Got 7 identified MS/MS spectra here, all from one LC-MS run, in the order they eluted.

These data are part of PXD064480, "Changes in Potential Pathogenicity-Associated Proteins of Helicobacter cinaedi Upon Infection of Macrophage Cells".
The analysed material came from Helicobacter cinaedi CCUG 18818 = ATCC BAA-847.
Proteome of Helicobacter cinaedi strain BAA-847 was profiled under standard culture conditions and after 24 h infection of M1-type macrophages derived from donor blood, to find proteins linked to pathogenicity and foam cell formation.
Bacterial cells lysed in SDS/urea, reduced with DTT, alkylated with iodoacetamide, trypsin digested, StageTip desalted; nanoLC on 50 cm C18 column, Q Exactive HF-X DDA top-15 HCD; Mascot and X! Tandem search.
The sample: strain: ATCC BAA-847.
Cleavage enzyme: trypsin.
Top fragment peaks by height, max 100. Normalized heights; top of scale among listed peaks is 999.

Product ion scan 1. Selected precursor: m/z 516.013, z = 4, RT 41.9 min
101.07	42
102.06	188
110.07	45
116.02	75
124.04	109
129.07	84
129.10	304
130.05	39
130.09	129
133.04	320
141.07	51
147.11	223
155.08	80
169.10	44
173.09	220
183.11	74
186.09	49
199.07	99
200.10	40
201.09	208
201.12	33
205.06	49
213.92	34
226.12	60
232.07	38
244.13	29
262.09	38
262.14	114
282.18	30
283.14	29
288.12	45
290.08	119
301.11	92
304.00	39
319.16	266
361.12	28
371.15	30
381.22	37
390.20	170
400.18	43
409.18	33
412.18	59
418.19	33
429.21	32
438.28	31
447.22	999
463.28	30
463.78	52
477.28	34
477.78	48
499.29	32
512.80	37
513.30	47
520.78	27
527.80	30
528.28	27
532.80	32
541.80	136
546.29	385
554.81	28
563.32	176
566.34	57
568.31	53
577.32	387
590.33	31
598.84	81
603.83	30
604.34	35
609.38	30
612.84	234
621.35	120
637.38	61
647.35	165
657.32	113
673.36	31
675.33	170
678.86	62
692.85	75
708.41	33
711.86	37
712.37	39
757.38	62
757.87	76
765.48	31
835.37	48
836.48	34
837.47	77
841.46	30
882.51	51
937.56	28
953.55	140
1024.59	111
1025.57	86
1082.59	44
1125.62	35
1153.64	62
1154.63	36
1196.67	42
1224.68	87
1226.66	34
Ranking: {"AESTKRPALAGAAC(cam)EVGAGDK via the M+2 peak": "99%"}
Assigned peaks: 147.11 (y1); 262.14 (y2); 319.16 (y3); 390.20 (y4); 447.22 (y5); 546.29 (y6); 675.33 (y7); 835.37 (y8); 418.19 (y8(2+)); 201.09 (b2); 288.12 (b3); 673.36 (b6); 841.46 (b8); 1025.57 (b10); 513.30 (b10(2+)); 1082.59 (b11); 541.80 (b11(2+)); 1153.64 (b12); 577.32 (b12(2+)); 1224.68 (b13); 612.84 (b13(2+)); 692.85 (b14(2+)); 757.38 (b15(2+)); 129.10 (y1-H2O); 130.09 (y1-NH3); 244.13 (y2-H2O); 429.21 (y5-H2O); 528.28 (y6-H2O); 657.32 (y7-H2O); 409.18 (y8-H2O(2+)); 371.15 (b4-H2O); 532.80 (b11-H2O(2+)); 568.31 (b12-H2O(2+)); 603.83 (b13-H2O(2+)); 173.09 (a2); 1196.67 (a13); 101.07 (internal AG-CO); 129.07 (internal AG); 169.10 (internal PA); 186.09 (internal GAG); 200.10 (internal AGA); 232.07 (internal AC(cam)); 262.09 (internal C(cam)E-CO); 282.18 (internal PAL); 290.08 (internal C(cam)E); 301.11 (internal GAGD); 361.12 (internal AC(cam)E); 438.28 (internal RPAL); 102.06 (immonium E); 133.04 (immonium C(cam)); 604.34 (b13-H2O(2+)+i)

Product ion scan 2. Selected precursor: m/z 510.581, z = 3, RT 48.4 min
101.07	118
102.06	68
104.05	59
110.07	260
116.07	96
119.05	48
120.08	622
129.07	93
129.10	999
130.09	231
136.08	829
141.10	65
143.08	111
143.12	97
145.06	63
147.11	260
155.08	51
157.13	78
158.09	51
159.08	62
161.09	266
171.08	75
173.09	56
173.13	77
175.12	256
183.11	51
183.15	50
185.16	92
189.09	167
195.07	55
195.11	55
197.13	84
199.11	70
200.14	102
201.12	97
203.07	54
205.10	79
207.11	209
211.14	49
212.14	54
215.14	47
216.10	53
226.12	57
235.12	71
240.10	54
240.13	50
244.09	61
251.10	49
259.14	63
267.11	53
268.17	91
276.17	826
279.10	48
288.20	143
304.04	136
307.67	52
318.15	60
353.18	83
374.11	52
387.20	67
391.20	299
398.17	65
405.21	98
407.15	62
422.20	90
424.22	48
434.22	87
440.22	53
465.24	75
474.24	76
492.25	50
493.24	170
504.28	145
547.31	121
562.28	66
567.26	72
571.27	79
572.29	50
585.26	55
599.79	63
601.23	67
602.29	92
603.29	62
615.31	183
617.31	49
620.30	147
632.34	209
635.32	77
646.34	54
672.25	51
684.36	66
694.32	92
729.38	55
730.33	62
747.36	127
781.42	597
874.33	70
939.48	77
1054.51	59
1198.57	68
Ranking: {"KFESQYN(deam)QIDTR": "90%"}
Assigned peaks: 175.12 (y1); 391.20 (y3); 504.28 (y4); 632.34 (y5); 747.36 (y6); 405.21 (b3); 492.25 (b4); 620.30 (b5); 158.09 (y1-NH3); 259.14 (y2-NH3); 615.31 (y5-NH3); 307.67 (y5-H2O(2+)); 730.33 (y6-NH3); 387.20 (b3-H2O); 474.24 (b4-H2O); 602.29 (b5-H2O); 407.15 (internal QYN(deam)); 101.07 (immonium Q); 102.06 (immonium E); 120.08 (immonium F); 136.08 (immonium Y)

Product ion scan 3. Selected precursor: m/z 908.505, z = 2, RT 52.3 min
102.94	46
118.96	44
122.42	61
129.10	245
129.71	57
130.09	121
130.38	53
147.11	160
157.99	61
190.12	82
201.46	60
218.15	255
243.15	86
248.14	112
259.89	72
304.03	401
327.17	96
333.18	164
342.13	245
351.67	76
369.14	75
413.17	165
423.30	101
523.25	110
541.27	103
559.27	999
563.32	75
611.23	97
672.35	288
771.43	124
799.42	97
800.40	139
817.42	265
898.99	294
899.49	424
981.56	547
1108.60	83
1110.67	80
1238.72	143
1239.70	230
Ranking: {"QFSTNKKPIVLPEDAK via the M+1 peak": "90%"}
Assigned peaks: 147.11 (y1); 218.15 (y2); 333.18 (y3); 559.27 (y5); 672.35 (y6); 771.43 (y7); 981.56 (y9); 799.42 (b14(2+)); 129.10 (y1-H2O); 130.09 (y1-NH3); 541.27 (y5-H2O); 817.42 (b7-NH3); 563.32 (b10-H2O(2+)); 1238.72 (b11-H2O); 1239.70 (b11-NH3); 248.14 (a2); 898.99 (parent-H2O(2+)); 899.49 (parent-NH3(2+)); 243.15 (internal NK); 342.13 (internal PED); 413.17 (internal PEDA); 423.30 (internal PIVL)

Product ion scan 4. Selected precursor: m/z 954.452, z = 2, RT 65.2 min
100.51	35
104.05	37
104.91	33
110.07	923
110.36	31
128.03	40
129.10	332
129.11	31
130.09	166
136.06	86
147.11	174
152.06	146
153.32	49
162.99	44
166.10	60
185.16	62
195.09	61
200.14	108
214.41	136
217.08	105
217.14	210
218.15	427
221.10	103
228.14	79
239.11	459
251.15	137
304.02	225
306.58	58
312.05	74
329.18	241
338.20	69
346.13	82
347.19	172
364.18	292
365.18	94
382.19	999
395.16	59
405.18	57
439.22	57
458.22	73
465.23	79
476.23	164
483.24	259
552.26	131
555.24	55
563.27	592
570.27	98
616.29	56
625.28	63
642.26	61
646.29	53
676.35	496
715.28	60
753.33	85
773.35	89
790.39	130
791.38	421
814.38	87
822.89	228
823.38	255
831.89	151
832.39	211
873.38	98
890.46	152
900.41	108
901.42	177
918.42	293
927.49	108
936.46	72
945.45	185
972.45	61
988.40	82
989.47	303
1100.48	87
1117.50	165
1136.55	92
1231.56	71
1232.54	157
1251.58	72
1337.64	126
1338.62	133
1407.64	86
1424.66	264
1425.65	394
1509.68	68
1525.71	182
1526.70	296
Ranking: {"MLHTSSNFAQNLSEEAK via the M+1 peak": "95%"}
Assigned peaks: 147.11 (y1); 218.15 (y2); 347.19 (y3); 476.23 (y4); 563.27 (y5); 676.35 (y6); 790.39 (y7); 1136.55 (y10); 1337.64 (y12); 1424.66 (y13); 1525.71 (y14); 831.89 (y15(2+)); 382.19 (b3); 483.24 (b4); 570.27 (b5); 918.42 (b8); 989.47 (b9); 1117.50 (b10); 1231.56 (b11); 616.29 (b11(2+)); 129.10 (y1-H2O); 130.09 (y1-NH3); 200.14 (y2-H2O); 329.18 (y3-H2O); 458.22 (y4-H2O); 773.35 (y7-NH3); 901.42 (y8-NH3); 972.45 (y9-NH3); 1407.64 (y13-NH3); 822.89 (y15-H2O(2+)); 823.38 (y15-NH3(2+)); 364.18 (b3-H2O); 465.23 (b4-H2O); 552.26 (b5-H2O); 753.33 (b7-H2O); 900.41 (b8-H2O); 1100.48 (b10-NH3); 217.14 (a2); 945.45 (parent-NH3(2+)); 217.08 (internal SE); 221.10 (internal HT-H2O); 228.14 (internal NL); 239.11 (internal HT); 251.15 (internal LH); 346.13 (internal SEE); 104.05 (immonium M); 110.07 (immonium H); 832.39 (y15(2+)+i); 1425.65 (y13+i)

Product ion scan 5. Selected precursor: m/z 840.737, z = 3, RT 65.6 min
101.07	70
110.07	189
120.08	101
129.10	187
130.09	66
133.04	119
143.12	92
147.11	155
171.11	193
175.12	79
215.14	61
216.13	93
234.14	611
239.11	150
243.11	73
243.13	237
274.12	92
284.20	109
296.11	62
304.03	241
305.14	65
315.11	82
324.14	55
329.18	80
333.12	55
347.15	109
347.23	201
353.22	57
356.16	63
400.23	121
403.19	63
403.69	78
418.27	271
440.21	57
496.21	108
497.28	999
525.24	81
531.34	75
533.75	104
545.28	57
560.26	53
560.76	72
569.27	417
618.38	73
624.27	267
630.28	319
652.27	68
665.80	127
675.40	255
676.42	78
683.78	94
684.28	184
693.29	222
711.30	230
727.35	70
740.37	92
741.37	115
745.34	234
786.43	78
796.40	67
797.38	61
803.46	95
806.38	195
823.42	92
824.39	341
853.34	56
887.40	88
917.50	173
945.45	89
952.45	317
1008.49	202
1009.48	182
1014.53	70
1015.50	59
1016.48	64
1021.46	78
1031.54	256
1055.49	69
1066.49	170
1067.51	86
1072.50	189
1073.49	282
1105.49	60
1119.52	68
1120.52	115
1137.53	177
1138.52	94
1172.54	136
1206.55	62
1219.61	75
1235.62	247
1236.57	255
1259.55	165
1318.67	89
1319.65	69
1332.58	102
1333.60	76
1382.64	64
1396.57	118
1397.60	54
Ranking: {"HTQEQSLQNAM(ox)GFNNQGSLAISK via the M+1 peak": "99%"}
Assigned peaks: 147.11 (y1); 234.14 (y2); 347.23 (y3); 418.27 (y4); 531.34 (y5); 618.38 (y6); 675.40 (y7); 803.46 (y8); 917.50 (y9); 1031.54 (y10); 1235.62 (y12); 727.35 (y14(2+)); 239.11 (b2); 496.21 (b4); 624.27 (b5); 711.30 (b6); 356.16 (b6(2+)); 824.39 (b7); 952.45 (b8); 1066.49 (b9); 533.75 (b9(2+)); 1137.53 (b10); 569.27 (b10(2+)); 129.10 (y1-H2O); 130.09 (y1-NH3); 216.13 (y2-H2O); 786.43 (y8-NH3); 1014.53 (y10-NH3); 1318.67 (y13-CH4SO); 693.29 (b6-H2O); 347.15 (b6-H2O(2+)); 806.38 (b7-H2O); 403.69 (b7-H2O(2+)); 525.24 (b9-NH3(2+)); 1119.52 (b10-H2O); 1120.52 (b10-NH3); 560.26 (b10-H2O(2+)); 560.76 (b10-NH3(2+)); 796.40 (a7); 243.11 (internal QN); 329.18 (internal QSL); 333.12 (internal NAM(ox)); 101.07 (immonium Q); 110.07 (immonium H); 120.08 (immonium F)

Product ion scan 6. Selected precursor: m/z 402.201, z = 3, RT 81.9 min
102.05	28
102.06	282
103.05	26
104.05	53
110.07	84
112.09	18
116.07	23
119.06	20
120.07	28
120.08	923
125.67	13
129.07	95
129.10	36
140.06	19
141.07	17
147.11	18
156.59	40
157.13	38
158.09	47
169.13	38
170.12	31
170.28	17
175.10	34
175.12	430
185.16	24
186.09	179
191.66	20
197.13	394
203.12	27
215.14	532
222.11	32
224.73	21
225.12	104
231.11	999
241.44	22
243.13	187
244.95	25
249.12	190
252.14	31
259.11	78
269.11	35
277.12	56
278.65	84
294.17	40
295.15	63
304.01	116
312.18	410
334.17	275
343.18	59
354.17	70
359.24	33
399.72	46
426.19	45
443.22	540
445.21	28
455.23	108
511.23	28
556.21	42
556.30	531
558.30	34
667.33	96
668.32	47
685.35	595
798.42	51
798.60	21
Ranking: {"EFEIELMHR via the M+1 peak": "99%"}
Assigned peaks: 175.12 (y1); 312.18 (y2); 156.59 (y2(2+)); 443.22 (y3); 222.11 (y3(2+)); 556.30 (y4); 278.65 (y4(2+)); 685.35 (y5); 343.18 (y5(2+)); 798.42 (y6); 399.72 (y6(2+)); 277.12 (b2); 158.09 (y1-NH3); 294.17 (y2-H2O); 295.15 (y2-NH3); 426.19 (y3-NH3); 667.33 (y5-H2O); 668.32 (y5-NH3); 334.17 (y5-H2O(2+)); 455.23 (y7-H2O(2+)); 259.11 (b2-H2O); 102.06 (a1); 249.12 (a2); 215.14 (internal EI-CO); 225.12 (internal EI-H2O); 243.13 (internal EI); 269.11 (internal MH); 511.23 (internal ELMH); 104.05 (immonium M); 110.07 (immonium H); 112.09 (immonium R-NH3); 120.08 (immonium F)

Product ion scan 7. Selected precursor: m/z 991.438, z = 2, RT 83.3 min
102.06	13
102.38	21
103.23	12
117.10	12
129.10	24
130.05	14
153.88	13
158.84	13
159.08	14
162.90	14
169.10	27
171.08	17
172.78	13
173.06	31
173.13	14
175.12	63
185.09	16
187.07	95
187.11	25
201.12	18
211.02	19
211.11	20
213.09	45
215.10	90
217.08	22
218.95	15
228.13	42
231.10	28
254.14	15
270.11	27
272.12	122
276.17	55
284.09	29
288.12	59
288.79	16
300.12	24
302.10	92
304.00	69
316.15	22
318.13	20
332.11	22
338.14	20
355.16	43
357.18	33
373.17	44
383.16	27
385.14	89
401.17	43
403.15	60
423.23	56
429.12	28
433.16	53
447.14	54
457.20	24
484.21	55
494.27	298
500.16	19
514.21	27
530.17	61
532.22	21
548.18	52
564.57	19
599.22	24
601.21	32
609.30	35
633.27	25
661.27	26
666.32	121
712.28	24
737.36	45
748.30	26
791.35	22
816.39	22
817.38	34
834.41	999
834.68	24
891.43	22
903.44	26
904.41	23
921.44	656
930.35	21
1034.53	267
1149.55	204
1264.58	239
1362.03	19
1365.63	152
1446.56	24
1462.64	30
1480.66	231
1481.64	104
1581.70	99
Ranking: {"VDGETN(deam)TDDLSPAGDAFTR": "90%"}
Assigned peaks: 175.12 (y1); 276.17 (y2); 423.23 (y3); 494.27 (y4); 609.30 (y5); 666.32 (y6); 737.36 (y7); 834.41 (y8); 921.44 (y9); 1034.53 (y10); 1149.55 (y11); 1264.58 (y12); 1365.63 (y13); 1480.66 (y14); 1581.70 (y15); 791.35 (y15(2+)); 215.10 (b2); 272.12 (b3); 401.17 (b4); 816.39 (y8-H2O); 817.38 (y8-NH3); 904.41 (y9-NH3); 1462.64 (y14-H2O); 383.16 (b4-H2O); 484.21 (b5-H2O); 187.11 (a2); 373.17 (a4); 159.08 (internal GE-CO); 169.10 (internal PA); 173.06 (internal DG); 173.13 (internal LS-CO); 185.09 (internal SP); 187.07 (internal GE); 201.12 (internal LS); 213.09 (internal ET-H2O); 217.08 (internal TN(deam)); 231.10 (internal ET); 270.11 (internal GET-H2O); 284.09 (internal DGE-H2O); 288.12 (internal GET); 300.12 (internal TN(deam)T-H2O); 302.10 (internal DGE); 318.13 (internal TN(deam)T); 332.11 (internal N(deam)TD); 403.15 (internal DGET); 433.16 (internal TN(deam)TD); 447.14 (internal N(deam)TDD); 102.06 (immonium E)